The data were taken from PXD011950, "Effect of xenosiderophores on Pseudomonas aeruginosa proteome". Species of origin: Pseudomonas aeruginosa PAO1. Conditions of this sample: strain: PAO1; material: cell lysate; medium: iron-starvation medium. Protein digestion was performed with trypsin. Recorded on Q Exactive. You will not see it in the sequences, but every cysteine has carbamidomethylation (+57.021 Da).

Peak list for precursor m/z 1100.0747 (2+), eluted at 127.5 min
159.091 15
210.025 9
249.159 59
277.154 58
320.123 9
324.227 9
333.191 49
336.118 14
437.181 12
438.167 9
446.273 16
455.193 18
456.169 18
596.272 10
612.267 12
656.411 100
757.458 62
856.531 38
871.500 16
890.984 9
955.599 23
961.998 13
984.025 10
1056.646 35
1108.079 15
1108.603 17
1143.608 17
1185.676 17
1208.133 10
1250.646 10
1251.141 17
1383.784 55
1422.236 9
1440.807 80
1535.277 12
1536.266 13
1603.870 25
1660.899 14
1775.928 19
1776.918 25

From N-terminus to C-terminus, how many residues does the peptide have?
Residue count: 19.

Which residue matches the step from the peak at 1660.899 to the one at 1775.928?
Observed 115.029, residue mass 115.027, matched to asparagine (N) with deamidation.

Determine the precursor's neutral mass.
2198.135 Da, found by subtracting 1.00728 from the m/z and multiplying the difference by 2.

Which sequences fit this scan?
YLFN(deam)GYGPTETVVTPLLWK - 0.98

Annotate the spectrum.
[(656.411, "y5"), (1440.807, "y13"), (757.458, "y6"), (249.159, "a2"), (277.154, "b2"), (1383.784, "y12"), (333.191, "y2"), (856.531, "y7"), (1056.646, "y9"), (1603.870, "y14"), (1776.918, "y16 M+1"), (955.599, "y8"), (1775.928, "y16"), (1185.676, "y10"), (446.273, "y3"), (159.091, "W immonium"), (336.118, "internal-N(deam)GY"), (1660.899, "y15"), (961.998, "y17^2"), (596.272, "b5"), (324.227, "internal-PLL"), (320.123, "internal-FN(deam)G")]

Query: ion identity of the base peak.
m/z 656.411: y5, the last 5 residues (PLLWK), charge 1+.

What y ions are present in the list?
y2, y3, y5, y6, y7, y8, y9, y10, y12, y13, y14, y15, y16 and y17.

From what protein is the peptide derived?
Probable non-ribosomal peptide synthetase (PA2402, Q9I179), residues 4823 to 4841 (not unique: other genes encoding it, 1).